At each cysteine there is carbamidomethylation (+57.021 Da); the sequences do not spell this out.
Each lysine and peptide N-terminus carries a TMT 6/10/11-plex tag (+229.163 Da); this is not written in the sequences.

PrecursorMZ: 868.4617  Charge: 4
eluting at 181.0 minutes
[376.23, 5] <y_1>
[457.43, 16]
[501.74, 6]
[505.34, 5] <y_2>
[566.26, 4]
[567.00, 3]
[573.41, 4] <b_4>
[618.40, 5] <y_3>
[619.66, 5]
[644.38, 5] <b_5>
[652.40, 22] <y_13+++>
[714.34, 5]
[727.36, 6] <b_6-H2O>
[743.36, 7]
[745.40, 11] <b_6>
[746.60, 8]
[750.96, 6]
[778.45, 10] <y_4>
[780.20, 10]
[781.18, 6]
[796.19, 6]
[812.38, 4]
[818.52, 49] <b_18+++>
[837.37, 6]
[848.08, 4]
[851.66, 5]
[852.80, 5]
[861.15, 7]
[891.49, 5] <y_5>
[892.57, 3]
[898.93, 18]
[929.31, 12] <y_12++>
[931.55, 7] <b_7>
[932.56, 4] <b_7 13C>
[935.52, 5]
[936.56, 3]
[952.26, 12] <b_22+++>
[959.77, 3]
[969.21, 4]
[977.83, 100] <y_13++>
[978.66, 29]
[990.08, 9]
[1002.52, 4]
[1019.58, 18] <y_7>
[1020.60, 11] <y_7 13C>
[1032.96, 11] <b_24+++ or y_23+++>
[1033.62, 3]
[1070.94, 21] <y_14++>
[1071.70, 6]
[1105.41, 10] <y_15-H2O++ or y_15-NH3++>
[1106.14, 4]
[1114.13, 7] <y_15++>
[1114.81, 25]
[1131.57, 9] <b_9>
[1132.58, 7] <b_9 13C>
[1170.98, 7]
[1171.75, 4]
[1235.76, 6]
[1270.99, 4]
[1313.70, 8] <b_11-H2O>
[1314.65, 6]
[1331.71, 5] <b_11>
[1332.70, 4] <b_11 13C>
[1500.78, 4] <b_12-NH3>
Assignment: SGAQATWAELSWPHEKVDGALCLEK, probability 99%
Intensity explained: 60%
Bond coverage: 15 of 24
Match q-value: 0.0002
Residues the ladder does not order: S1-Q4, A8-E9, H14-D18, G19-A20

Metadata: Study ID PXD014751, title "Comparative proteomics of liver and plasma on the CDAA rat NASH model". This one is from Rattus norvegicus. Recorded for this sample: strain: Han Wistar (RjHan:WI); time: 12 weeks on diet; diet: CDAA and CSAA animals mixed in one TMT plex. Cleaved with trypsin. Instrument = Orbitrap Fusion Lumos; fragmentation = CID. The fragment scans are low resolution (about ±0.5 m/z).